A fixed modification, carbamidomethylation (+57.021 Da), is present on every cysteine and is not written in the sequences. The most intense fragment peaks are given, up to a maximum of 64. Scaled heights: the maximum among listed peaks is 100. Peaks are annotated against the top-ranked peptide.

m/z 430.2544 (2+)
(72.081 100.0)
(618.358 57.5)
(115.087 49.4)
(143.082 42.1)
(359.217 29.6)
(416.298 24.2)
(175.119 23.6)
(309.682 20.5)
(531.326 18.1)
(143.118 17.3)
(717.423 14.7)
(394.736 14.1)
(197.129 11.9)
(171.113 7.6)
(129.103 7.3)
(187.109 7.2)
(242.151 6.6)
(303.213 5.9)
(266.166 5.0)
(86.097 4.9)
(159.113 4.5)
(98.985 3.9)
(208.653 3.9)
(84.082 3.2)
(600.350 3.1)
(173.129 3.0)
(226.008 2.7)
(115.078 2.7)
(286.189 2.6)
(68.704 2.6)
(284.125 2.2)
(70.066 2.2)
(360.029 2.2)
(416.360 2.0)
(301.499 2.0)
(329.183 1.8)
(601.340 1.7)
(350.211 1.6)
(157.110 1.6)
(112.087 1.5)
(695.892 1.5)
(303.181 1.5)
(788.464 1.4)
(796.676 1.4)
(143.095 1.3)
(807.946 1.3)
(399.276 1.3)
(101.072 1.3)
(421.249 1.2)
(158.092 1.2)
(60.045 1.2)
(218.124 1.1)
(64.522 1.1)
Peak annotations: 175.119 y1 +R; 303.213 y2 +K; 416.298 y3 +I; 531.326 y4 +D; 266.166 y4++; 618.358 y5 +S; 309.682 y5++; 717.423 y6 +V; 359.217 y6++; 788.464 y7 +A; 394.736 y7++; 143.082 b2 +AA; 242.151 b3 +V; 329.183 b4 +S; 157.110 y1-H2O; 158.092 y1-NH3; 286.189 y2-NH3; 399.276 y3-NH3; 600.350 y5-H2O; 350.211 y6-H2O++; 115.087 a2; 421.249 precursor-H2O++; 143.118 internal AV-CO; 159.113 internal VS-CO; 171.113 internal AV; 187.109 internal VS; 60.045 imm(S); 72.081 imm(V); 84.082 imm(K-NH3); 86.097 imm(L/I); 112.087 imm(R-NH3)
Match: AAVSDIKR
How sure: firm
Mods: none
Calculated monoisotopic mass: 858.4923 Da
Explained intensity: 89%
Cleavages seen: 7 of 7
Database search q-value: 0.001
From protein: Malate dehydrogenase (mdh, A0ABY6IAB7)
Location: 174-181
Taxon: Streptomyces peucetius
Measured neutral mass: 858.494 Da
Cleavage: one end was not made by the enzyme
Stretches of unproven order: none

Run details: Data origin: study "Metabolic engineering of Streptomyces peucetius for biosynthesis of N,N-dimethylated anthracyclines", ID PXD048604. This sample is of Streptomyces peucetius subsp. caesius origin. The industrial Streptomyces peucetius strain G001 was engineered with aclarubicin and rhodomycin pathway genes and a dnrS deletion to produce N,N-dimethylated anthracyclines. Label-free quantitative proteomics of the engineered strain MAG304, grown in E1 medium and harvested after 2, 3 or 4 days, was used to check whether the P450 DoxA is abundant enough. Proteins were proteolysed with trypsin. Acquisition details: instrument Q Exactive HF, fragmentation HCD.